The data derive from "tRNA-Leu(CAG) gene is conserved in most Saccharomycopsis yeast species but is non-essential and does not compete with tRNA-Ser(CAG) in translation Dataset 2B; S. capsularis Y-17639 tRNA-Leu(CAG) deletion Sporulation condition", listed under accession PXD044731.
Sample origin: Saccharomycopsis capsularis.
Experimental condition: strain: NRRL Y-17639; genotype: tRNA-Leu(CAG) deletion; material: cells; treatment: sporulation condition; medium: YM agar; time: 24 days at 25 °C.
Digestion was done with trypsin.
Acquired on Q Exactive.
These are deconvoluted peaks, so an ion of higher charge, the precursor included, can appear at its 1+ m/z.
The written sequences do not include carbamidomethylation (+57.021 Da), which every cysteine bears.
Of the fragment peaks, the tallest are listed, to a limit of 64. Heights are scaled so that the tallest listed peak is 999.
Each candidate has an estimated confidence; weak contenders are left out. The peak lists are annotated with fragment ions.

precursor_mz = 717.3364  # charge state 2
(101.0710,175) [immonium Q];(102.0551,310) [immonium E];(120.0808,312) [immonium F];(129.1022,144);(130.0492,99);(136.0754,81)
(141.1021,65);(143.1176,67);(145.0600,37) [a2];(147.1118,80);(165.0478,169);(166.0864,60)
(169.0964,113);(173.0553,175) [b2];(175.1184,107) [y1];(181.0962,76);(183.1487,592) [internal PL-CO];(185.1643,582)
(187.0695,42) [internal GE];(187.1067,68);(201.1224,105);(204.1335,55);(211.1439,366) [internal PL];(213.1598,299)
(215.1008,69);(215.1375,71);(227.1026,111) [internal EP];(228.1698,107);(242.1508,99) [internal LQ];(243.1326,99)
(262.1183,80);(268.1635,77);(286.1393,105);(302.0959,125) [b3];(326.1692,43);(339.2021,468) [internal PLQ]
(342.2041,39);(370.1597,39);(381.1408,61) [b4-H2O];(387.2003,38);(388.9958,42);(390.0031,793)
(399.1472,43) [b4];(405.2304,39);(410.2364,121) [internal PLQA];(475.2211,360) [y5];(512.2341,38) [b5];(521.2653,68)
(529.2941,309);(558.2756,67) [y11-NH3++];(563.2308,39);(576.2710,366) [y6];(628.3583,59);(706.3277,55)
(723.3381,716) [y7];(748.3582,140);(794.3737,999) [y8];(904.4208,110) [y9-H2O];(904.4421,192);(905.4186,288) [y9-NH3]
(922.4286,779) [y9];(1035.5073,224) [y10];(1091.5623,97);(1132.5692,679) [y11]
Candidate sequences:
1) DGEPLQAFTGGGER: 99%
Modifications: none; Monoisotopic mass: 1432.6583 Da; Precursor mass error: -0.0 ppm; Bond coverage: 9 of 13; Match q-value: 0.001; Specificity: one end was not made by the enzyme